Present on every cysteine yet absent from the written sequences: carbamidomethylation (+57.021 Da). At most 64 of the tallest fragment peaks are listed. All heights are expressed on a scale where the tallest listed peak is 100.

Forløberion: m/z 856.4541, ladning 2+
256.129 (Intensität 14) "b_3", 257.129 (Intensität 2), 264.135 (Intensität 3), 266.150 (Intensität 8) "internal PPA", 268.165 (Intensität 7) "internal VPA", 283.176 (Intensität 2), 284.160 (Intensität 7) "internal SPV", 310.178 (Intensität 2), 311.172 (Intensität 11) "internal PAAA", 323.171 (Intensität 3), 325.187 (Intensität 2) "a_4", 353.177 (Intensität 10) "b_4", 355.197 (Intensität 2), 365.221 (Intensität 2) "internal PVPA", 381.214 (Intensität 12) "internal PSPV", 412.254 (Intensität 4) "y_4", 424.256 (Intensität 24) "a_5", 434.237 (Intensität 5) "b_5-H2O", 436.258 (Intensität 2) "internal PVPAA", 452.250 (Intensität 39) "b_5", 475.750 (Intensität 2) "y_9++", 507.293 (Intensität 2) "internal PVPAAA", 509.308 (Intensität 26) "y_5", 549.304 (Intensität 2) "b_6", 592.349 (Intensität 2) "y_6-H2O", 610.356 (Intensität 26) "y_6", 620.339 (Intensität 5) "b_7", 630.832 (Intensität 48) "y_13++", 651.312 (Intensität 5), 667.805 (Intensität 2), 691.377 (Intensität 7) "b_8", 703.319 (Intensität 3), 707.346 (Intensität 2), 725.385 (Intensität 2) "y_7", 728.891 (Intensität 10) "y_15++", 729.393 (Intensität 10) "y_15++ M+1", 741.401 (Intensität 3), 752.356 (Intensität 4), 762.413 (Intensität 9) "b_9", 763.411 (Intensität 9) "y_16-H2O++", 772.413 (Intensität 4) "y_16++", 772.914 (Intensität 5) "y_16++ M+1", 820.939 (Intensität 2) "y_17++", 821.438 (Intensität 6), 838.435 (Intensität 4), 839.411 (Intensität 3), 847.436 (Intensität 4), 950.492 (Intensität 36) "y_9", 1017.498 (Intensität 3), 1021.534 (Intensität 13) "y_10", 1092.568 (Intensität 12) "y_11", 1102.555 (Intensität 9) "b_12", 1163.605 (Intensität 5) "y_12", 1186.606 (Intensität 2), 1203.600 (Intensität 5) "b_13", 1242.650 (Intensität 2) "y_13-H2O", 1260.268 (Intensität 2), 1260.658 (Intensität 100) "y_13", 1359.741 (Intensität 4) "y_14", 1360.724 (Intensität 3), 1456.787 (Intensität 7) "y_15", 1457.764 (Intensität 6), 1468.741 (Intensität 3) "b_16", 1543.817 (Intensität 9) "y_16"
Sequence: APSPVPAAAPQDTPPAPK, probability 0.99
Intensity explained: 89%; Backbone bonds with an ion: 14 of 17; Protein match: PEGA domain-containing protein (MXAN_5743, Q1D0E3); Protein's organism: Myxococcus xanthus; Cleavage: one end was not made by the enzyme; Order not fixed by the main ion series: P10-Q11, P15-A16, P17-K18

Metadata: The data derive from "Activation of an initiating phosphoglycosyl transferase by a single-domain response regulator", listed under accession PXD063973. The sample material stems from Myxococcus xanthus DK 1622. Experimental condition: strain: DK1622 background; material: cells. The protease used was trypsin. Instrument used: Orbitrap Exploris 480. Fragmentation used: HCD.